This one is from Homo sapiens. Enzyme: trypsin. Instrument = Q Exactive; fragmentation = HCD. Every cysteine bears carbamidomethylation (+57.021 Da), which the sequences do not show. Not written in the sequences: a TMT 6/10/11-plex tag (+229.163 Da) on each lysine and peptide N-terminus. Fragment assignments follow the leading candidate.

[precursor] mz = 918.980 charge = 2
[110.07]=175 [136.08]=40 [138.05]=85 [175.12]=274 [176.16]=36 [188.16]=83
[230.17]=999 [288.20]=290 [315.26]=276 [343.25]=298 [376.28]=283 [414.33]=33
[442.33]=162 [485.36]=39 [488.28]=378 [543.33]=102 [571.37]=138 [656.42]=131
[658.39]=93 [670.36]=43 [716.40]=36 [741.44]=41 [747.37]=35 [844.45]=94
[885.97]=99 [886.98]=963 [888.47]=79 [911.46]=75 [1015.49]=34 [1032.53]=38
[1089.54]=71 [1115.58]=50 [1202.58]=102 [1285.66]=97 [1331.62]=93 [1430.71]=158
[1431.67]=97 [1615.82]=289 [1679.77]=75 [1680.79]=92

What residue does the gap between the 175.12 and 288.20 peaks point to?
Peak-to-peak difference 113.08; matches leucine or isoleucine (L/I), residue mass 113.08.

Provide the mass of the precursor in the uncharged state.
Take the m/z, subtract 1.00728, multiply what remains by 2, and you get 1835.945 Da.

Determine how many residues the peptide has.
The peptide is 14 residues long.

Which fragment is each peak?
175.12 y1 | 288.20 y2 | 488.28 y4 | 716.40 y6 | 1032.53 y9 | 343.25 b1 | 442.33 b2 | 571.37 b3 | 658.39 b4 | 1015.49 y9-NH3 | 1430.71 y13-CH4SO | 741.44 b5-CH4SO | 315.26 a1 | 414.33 a2 | 886.98 prec-CH4SO++ | 230.17 whole tag

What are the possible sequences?
- IVESM[+15.9949]QSTLDAEIR, probability 0.99